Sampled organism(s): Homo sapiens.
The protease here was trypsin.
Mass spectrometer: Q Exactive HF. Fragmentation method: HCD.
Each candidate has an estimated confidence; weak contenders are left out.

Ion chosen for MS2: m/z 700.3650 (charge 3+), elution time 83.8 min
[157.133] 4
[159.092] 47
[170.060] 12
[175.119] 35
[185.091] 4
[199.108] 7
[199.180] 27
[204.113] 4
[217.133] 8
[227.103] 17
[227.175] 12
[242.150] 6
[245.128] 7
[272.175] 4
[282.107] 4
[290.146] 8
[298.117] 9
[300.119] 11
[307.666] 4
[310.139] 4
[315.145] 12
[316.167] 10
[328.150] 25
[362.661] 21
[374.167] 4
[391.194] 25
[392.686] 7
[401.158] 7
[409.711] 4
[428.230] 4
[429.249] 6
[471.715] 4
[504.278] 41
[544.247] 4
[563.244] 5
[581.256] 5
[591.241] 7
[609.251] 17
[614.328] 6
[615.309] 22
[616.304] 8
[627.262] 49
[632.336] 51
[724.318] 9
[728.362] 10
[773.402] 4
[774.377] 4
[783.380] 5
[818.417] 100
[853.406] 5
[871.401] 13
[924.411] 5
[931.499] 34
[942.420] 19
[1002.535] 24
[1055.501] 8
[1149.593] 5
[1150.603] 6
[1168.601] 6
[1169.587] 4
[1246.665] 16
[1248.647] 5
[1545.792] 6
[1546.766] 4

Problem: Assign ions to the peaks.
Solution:
mz,ion
175.119,y1
290.146,y2
391.194,y3
504.278,y4
632.336,y5
818.417,y6
409.711,y6++
931.499,y7
1002.535,y8
1246.665,y10
227.175,b2
374.167,y3-NH3
614.328,y5-H2O
615.309,y5-NH3
307.666,y5-H2O++
199.180,a2
185.091,int PS
199.108,int TP
217.133,int PF-CO
227.103,int PE
242.150,int QI
245.128,int PF
282.107,int PSD-H2O
300.119,int PSD
310.139,int PET-H2O
315.145,int WQ
316.167,int PFA
328.150,int PET
428.230,int IWQ
429.249,int PFAI
627.262,int PETPSD
159.092,immonium W

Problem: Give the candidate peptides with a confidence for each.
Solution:
1) LLPETPSDPFAIWQITDR 0.99